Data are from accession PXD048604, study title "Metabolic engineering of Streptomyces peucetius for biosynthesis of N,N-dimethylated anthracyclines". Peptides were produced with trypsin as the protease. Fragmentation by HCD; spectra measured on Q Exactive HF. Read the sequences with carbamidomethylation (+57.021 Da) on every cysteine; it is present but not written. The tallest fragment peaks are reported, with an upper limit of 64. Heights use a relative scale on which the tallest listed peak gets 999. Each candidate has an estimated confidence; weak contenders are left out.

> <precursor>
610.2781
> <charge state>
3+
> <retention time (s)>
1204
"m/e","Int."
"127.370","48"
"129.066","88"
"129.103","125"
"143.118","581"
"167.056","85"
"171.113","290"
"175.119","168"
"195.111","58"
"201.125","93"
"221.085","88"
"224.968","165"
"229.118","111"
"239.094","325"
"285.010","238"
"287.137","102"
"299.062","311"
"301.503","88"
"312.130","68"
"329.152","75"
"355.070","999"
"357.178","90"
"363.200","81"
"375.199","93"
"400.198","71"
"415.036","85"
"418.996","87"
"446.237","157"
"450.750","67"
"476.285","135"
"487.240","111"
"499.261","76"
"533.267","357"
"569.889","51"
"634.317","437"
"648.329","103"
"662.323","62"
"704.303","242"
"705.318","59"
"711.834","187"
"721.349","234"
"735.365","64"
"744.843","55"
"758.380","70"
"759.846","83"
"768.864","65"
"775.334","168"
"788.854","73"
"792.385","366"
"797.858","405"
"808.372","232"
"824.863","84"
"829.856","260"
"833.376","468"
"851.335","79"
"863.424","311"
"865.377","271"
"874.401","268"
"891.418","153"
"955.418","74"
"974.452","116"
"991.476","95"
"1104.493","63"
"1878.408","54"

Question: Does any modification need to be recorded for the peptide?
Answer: Yes. Reportable: oxidation on M9.

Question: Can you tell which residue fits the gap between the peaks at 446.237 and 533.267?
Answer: Here the gap is 87.030, a match for serine (S) with its residue mass of 87.032.

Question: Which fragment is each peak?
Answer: 143.12 is a2, 171.11 is b2, 287.14 is y2-NH3, 375.20 is y3, 400.20 is AGDR internal, 446.24 is y4, 499.26 is b5, 533.27 is y5, 634.32 is y6, 662.32 is b6, 721.35 is y7, 797.86 is y15-CH4SO^2, 829.86 is y15^2, 833.38 is y16-CH4SO^2, 865.38 is y16^2, 874.40 is b8, 891.42 is y9-CH4SO, 955.42 is y9

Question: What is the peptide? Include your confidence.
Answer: VAGDRYPDM(ox)SSTSAARE, secure, 99%

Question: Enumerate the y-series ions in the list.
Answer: y3, y4, y5, y6, y7, y9, y15 and y16.

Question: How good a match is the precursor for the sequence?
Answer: Taking 610.2759 as the calculated m/z, the error equals +3.7 ppm.